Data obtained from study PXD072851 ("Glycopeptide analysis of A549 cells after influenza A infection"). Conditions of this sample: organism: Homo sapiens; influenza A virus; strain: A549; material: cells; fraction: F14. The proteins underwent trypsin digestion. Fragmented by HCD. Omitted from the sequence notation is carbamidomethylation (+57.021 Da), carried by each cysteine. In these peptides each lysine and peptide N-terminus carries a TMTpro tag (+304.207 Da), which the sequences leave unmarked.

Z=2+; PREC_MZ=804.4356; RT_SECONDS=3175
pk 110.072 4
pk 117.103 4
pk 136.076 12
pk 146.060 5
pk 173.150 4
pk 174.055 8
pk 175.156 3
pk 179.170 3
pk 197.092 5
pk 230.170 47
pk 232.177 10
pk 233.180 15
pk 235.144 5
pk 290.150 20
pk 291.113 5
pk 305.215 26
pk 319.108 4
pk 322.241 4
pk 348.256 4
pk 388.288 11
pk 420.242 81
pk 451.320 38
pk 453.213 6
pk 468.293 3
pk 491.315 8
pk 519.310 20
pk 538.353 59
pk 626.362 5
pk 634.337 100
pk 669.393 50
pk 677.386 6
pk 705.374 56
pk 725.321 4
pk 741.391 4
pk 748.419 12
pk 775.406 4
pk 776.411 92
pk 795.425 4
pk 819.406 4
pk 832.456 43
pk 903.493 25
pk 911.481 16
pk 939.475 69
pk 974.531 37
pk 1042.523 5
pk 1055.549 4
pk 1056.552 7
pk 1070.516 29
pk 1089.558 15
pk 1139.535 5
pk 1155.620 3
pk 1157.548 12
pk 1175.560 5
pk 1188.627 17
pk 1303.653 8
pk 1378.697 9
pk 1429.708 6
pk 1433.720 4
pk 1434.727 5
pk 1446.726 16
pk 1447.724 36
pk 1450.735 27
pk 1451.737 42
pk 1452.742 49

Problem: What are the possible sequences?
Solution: {"DVDAAYMSK": "99%"}

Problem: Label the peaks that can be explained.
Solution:
- Y immonium, 136.076
- whole tag, 305.215
- b(1)+, 420.242
- y(1)+, 451.320
- a(2)+, 491.315
- b(2)+, 519.310
- y(2)+, 538.353
- b(3)+, 634.337
- y(3)+, 669.393
- b(4)+, 705.374
- a(5)+, 748.419
- b(5)+, 776.411
- p-H2O++, 795.425
- y(4)+, 832.456
- y(5)+, 903.493
- a(6)+, 911.481
- b(6)+, 939.475
- y(6)+, 974.531
- a(7)+, 1042.523
- b(7)+, 1070.516
- y(7)+, 1089.558
- b(8)-H2O+, 1139.535
- b(8)+, 1157.548
- y(8)+, 1188.627

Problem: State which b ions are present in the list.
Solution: b1, b2, b3, b4, b5, b6, b7 and b8.

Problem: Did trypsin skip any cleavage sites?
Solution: There are none.

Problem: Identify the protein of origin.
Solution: Keratin, type II cytoskeletal 7 (KRT7, P08729, Homo sapiens), residues 200 to 208.